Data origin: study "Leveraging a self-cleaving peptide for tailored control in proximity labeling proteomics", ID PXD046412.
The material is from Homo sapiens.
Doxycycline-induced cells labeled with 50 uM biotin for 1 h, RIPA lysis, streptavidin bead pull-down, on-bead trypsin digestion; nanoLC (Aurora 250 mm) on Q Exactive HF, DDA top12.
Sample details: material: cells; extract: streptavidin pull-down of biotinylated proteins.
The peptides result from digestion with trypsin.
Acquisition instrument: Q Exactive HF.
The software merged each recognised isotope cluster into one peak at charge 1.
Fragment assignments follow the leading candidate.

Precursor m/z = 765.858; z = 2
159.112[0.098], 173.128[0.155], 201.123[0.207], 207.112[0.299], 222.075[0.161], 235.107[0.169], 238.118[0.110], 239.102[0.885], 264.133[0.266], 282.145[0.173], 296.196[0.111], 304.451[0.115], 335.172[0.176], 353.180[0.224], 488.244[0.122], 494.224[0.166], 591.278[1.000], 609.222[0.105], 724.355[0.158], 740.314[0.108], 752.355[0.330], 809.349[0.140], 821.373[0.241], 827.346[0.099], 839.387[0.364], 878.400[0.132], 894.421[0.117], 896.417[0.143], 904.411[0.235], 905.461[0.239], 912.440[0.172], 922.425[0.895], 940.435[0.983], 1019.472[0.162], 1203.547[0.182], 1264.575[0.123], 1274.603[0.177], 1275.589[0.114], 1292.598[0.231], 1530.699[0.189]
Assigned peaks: a2 = 173.128; b2 = 201.123; int AY-CO = 207.112; int AY = 235.107; y2 = 239.102; int PPS-H2O = 264.133; int PPS = 282.145; b3-H2O = 296.196; int PPSA = 353.180; y5 = 494.224; y6 = 591.278; b7 = 752.355; b8-H2O = 821.373; b8 = 839.387; a9 = 912.440; b9-H2O = 922.425; b9 = 940.435; b10-H2O = 1019.472; b13-H2O = 1274.603; b13 = 1292.598; parent = 1530.699
Possible peptides:
1. LSLEGDHSTPPSAYG: 90%
Modified residues: none
Calculated mass: 1529.6998 Da
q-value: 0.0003
Neutral mass: 1529.701 Da
Residues the ladder does not order: L1-S2, L3-H7, P11-A13, Y14-G15